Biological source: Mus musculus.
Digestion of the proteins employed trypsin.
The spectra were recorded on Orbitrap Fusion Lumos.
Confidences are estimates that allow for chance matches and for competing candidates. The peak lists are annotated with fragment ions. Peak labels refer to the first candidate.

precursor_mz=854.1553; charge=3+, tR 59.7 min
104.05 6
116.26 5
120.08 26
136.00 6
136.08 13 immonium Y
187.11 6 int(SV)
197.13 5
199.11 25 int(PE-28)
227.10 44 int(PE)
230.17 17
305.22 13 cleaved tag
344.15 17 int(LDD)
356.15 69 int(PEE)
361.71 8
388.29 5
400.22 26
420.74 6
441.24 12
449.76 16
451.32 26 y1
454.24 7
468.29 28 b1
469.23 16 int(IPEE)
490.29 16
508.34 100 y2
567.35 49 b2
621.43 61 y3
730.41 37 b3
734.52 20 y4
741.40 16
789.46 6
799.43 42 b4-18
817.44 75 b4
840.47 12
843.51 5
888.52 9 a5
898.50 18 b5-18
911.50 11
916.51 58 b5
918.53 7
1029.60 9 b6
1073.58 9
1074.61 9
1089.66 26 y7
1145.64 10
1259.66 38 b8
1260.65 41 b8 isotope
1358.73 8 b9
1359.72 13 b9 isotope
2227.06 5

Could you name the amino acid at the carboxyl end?
K = lysine.

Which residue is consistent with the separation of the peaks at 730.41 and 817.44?
A difference of 87.03 is observed; it matches serine (S), residue mass 87.03.

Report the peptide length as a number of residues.
The peptide is 17 residues long.

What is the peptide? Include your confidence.
1) (+304.21)-YVYSVLDDVIPEEILGK(+304.21) (near certain, 99%)

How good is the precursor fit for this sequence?
Calculated m/z: 854.1517; error: +4.2 ppm.

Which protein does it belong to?
Dual specificity mitogen-activated protein kinase kinase 4 (Map2k4, P47809), residues 189 to 205.

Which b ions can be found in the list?
b1, b2, b3, b4, b5, b6, b8 and b9.

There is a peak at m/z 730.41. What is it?
The peak at m/z 730.41 is assigned to b3, which represents the first 3 residues (YVY), charge 1+.